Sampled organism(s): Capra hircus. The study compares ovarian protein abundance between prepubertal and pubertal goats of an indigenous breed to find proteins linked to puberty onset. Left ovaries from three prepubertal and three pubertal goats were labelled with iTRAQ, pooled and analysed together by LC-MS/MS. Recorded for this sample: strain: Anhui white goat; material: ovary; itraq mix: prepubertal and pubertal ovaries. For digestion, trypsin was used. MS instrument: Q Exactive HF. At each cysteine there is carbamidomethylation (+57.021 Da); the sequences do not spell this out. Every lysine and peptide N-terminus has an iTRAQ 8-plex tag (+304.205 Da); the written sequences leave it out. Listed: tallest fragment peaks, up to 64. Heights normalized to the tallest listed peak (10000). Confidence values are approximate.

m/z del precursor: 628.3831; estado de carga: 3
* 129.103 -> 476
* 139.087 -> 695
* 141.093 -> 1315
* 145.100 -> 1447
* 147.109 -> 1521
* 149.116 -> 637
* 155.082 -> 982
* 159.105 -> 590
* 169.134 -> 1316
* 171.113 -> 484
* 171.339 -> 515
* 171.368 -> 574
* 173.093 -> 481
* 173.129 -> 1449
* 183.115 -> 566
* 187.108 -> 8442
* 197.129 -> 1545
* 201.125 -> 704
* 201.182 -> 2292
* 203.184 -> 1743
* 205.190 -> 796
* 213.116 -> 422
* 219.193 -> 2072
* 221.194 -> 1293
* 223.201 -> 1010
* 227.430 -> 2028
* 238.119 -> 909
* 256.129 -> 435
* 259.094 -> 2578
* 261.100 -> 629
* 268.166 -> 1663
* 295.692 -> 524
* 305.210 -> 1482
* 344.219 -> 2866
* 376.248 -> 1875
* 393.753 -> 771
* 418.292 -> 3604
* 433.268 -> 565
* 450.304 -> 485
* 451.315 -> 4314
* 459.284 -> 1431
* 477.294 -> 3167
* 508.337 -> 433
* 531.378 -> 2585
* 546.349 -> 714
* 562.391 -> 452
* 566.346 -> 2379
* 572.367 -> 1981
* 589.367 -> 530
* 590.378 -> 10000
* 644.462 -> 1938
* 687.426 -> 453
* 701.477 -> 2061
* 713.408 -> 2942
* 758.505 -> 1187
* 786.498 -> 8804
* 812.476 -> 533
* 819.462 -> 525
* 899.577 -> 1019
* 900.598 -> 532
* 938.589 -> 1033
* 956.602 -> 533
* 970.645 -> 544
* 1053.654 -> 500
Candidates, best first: {"ATLPVIATVFDK": "99%"}
Mods: only the fixed ones; Calculated mass: 1882.1389 Da; Bonds covered: 10 of 11; Order not fixed by the main ion series: A7-T8
What each peak is:
y1 451.315
y2 566.346
y3 713.408
y4 812.476
b1 376.248
b2 477.294
b3 590.378
b4 687.426
b5 786.498
b6 899.577
b2-H2O 459.284
b3-H2O 572.367
b8-H2O 1053.654
a5 758.505
cleaved tag 305.210